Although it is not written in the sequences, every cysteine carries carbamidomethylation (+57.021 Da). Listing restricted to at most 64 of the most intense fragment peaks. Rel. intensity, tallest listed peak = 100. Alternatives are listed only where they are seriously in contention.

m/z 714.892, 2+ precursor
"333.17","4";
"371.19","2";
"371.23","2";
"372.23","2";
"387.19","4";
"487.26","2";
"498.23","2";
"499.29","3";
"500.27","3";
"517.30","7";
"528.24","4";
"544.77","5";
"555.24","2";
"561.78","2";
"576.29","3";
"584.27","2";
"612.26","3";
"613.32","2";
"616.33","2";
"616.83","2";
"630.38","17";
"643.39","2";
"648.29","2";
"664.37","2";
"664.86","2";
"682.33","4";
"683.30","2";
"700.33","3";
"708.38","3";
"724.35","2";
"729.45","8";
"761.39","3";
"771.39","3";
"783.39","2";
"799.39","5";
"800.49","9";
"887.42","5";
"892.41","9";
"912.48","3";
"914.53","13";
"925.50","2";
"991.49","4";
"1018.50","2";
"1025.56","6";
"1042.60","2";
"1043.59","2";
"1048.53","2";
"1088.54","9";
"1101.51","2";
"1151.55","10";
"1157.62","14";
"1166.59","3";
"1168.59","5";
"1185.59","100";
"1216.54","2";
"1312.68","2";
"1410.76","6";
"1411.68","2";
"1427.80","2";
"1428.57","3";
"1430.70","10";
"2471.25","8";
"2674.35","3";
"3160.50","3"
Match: TGIDQNAVIQELK (0.75) or none of these (0.25)
Annotation:
* 630.38 = y5
* 1157.62 = y10
* 914.53 = y8
* 1151.55 = b11-H2O
* 800.49 = y7
* 729.45 = y6
* 517.30 = y4
* 1025.56 = y9-NH3
* 799.39 = b8
* 387.19 = b4
* 682.33 = b7-H2O
* 700.33 = b7
* 912.48 = b9
* 500.27 = y4-NH3
* 612.26 = b6-NH3
* 499.29 = y4-H2O
* 371.19 = IQE internal
* 664.37 = y12²⁺
* 1042.60 = y9
* 1043.59 = y9 M+1
* 683.30 = b7-NH3
* 371.23 = y3-H2O
* 498.23 = b5-NH3

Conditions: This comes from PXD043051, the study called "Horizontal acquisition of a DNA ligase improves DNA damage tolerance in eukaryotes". organism=Adineta vaga. The sample was digested using trypsin. Mass spectrometer used: timsTOF Pro.